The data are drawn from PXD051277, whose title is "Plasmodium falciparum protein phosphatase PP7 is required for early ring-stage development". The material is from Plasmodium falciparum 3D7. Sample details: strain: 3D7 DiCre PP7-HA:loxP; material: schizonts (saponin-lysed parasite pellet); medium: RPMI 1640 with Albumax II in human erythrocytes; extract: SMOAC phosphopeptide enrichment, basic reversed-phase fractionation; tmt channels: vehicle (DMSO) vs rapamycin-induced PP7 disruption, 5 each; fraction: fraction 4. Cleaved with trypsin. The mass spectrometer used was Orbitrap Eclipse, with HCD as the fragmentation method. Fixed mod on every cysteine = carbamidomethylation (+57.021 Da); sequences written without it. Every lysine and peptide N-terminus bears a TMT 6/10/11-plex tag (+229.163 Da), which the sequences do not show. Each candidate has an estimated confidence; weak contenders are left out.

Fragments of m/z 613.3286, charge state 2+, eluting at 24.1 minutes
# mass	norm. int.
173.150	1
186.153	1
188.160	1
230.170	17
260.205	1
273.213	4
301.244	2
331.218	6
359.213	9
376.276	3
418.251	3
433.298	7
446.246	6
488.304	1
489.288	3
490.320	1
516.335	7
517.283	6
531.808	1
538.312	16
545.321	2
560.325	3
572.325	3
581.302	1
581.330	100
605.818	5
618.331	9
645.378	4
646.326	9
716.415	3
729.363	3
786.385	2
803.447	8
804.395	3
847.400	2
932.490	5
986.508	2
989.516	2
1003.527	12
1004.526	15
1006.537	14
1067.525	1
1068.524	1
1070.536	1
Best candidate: ESAEM[Oxidation]GK
Estimated confidence: 99%
Modifications: oxidation on M5 | Formula: C45[13C]8H90N10[15N]2O18S | Precursor error: +0.1 ppm | Intensity explained: 67% | Bonds covered: 6 of 6 | Protein match: Elongation factor 1-alpha (PF3D7_1357000, Q8I0P6) | Taxon: Plasmodium falciparum | Observed mass: 1224.643 Da | Stretches of unproven order: none
What each peak is:
230.170  cleaved tag
331.218  a1
359.213  b1
376.276  y1
418.251  a2
433.298  y2
446.246  b2
489.288  a3
516.335  y3-CH4SO
517.283  b3
581.330  precursor-CH4SO 2+
618.331  a4
645.378  y4-CH4SO
646.326  b4
716.415  y5-CH4SO
729.363  b5-CH4SO
786.385  b6-CH4SO
803.447  y6-CH4SO